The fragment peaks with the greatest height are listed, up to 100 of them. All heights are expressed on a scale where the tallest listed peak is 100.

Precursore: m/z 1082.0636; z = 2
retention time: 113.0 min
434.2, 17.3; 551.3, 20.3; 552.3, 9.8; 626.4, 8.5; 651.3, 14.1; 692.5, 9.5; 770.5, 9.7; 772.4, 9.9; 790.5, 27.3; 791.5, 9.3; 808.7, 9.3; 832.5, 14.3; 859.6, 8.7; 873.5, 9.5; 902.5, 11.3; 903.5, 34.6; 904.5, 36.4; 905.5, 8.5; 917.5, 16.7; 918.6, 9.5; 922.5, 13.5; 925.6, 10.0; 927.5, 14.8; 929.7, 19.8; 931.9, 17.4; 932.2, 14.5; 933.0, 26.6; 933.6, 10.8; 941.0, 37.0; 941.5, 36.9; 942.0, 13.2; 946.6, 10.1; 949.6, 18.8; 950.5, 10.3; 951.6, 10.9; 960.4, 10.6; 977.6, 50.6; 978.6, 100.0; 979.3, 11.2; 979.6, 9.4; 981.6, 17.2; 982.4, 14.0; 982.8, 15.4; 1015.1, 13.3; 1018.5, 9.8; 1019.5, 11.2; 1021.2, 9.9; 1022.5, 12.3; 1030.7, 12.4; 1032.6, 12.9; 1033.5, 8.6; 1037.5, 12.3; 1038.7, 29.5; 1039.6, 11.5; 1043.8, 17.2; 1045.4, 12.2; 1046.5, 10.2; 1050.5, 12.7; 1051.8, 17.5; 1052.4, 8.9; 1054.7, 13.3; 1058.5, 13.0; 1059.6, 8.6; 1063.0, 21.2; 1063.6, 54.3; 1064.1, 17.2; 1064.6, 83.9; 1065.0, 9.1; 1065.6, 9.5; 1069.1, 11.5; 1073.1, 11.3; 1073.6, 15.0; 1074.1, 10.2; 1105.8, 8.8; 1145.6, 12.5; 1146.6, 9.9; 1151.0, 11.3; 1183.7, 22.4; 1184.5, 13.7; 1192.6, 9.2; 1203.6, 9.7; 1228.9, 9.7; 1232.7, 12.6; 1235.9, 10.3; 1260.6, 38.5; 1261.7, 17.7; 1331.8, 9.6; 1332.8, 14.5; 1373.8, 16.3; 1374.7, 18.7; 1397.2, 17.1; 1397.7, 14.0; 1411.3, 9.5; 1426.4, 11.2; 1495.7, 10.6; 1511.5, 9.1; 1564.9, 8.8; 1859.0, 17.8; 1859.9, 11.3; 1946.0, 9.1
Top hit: (itraq8)-EQLDNQLDAYMSK(itraq8)
How sure: probable
Mods: an iTRAQ 8-plex tag on the N-terminus and an iTRAQ 8-plex tag on K13
Formula: C79[13C]14H151N23[15N]2O31S
Calculated mass: 2162.1139 Da
Precursor error: -0.6 ppm
Intensity explained: 19%
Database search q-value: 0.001
Precursor neutral mass: 2162.113 Da
Residues whose order the peaks leave open: Q2-D4, Y10-K13
Annotated peaks:
434.2: b1
651.3: y3-18
772.4: b4-18
790.5: b4
791.5: b4 13C
832.5: y4
903.5: y5
904.5: b5
905.5: b5 13C
1018.5: y6
1032.6: b6
1033.5: b6 13C
1073.1: precursor-18^2
1145.6: b7
1146.6: b7 13C
1260.6: b8
1261.7: b8 13C
1331.8: b9
1373.8: y9

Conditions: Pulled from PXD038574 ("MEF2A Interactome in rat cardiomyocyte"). organism=Rattus norvegicus. The protease used was trypsin. Which instrument and fragmentation? Orbitrap Fusion and CID. The fragment scans are low resolution (about ±0.5 m/z).